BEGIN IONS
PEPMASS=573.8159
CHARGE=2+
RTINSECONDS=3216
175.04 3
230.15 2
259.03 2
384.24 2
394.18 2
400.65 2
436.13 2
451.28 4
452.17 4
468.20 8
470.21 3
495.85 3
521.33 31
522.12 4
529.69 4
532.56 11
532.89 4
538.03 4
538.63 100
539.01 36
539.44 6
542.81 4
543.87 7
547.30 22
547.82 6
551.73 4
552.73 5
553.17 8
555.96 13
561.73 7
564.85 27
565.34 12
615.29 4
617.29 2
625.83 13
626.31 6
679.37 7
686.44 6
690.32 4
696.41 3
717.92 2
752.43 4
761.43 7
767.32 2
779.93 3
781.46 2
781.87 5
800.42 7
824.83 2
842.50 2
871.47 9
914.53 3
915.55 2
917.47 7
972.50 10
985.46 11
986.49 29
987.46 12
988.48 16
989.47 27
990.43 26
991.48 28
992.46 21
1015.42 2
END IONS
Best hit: (+304.21)-YFANATR 90%
Formula: C46[13C]7H80N12[15N]2O14 | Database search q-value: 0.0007 | Precursor neutral mass: 1145.617 Da
Labelled peaks: {"y1": 175.04, "b1": 468.20, "precursor-H2O++": 564.85, "b2": 615.29, "y6": 679.37, "b3": 686.44, "b4": 800.42, "b5": 871.47, "b6": 972.50}

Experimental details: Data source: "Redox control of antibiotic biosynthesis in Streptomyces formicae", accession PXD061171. The sample analysed here came from Streptomyces formicae. Recorded for this sample: material: whole-cell biomass; medium: SFM agar; time: 5 days growth. The peptides result from digestion with trypsin. Fragment spectra were generated by CID and measured on Orbitrap Eclipse. Fragment m/z values are accurate only to about 0.5.